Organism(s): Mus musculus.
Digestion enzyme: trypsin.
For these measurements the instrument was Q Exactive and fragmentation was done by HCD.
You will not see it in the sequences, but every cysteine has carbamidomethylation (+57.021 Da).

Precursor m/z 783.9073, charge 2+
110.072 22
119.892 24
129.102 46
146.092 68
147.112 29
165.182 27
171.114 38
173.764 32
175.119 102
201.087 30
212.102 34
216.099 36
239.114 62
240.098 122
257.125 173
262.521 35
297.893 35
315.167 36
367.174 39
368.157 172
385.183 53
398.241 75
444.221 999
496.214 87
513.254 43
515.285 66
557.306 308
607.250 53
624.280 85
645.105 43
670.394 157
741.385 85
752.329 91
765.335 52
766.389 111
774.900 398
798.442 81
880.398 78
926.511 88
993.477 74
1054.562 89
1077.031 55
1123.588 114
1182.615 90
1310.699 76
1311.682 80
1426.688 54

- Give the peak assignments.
  175.119: y1 +R; 444.221: y4 +PGD; 557.306: y5 +L; 670.394: y6 +I; 798.442: y7 +Q; 926.511: y8 +Q; 1054.562: y9 +Q; 1182.615: y10 +Q; 1310.699: y11 +Q; 257.125: b2 +QQ; 385.183: b3 +Q; 1123.588: b9; 239.114: b2-H2O; 240.098: b2-NH3; 367.174: b3-H2O; 368.157: b3-NH3; 496.214: b4-NH3; 624.280: b5-NH3; 752.329: b6-NH3; 880.398: b7-NH3; 993.477: b8-NH3; 774.900: precursor-H2O++

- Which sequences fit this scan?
  QQQQQQQILPGDR, confident, 99%

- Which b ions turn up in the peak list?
  b2, b3 and b9.

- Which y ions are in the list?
  y1, y4, y5, y6, y7, y8, y9, y10 and y11.

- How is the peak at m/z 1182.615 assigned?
  That peak, m/z 1182.615, is y10: the last 10 residues (QQQQILPGDR), charge 1+.

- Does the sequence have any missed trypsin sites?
  No.